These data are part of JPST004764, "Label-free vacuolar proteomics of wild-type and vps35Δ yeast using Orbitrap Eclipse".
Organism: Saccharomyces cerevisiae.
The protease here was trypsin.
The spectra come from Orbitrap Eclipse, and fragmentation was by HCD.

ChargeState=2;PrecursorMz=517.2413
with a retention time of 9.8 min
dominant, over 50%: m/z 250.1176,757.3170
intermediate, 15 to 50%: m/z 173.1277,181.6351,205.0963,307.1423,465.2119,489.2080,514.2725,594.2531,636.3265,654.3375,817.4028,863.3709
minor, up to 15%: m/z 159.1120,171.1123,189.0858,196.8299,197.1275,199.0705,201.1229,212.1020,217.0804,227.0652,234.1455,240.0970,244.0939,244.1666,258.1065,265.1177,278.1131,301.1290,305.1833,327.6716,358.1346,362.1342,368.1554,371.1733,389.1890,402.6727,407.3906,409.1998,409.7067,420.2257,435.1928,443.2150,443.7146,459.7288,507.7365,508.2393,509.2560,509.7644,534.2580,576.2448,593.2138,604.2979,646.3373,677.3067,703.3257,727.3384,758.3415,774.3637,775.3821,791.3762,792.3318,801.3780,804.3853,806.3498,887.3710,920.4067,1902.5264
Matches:
1) DTYHPIC(cam)K | 99%
Elemental formula: C45H68N12O14S; Monoisotopic mass: 1032.4699 Da; Bonds covered: 6 of 7; From protein: Leucine aminopeptidase 2 (LAP2, Q10740); Residues: 655-662
Fragment assignments: y2 307.1423, y3 420.2257, y5 654.3375, y5^2+ 327.6716, y6 817.4028, y6^2+ 409.1998, y7^2+ 459.7288, b2 217.0804, b6 727.3384, b7 887.3710, b2-H2O 199.0705, b3-H2O 362.1342, a2 189.0858, parent-H2O^2+ 508.2393, internal PIC(cam) 371.1733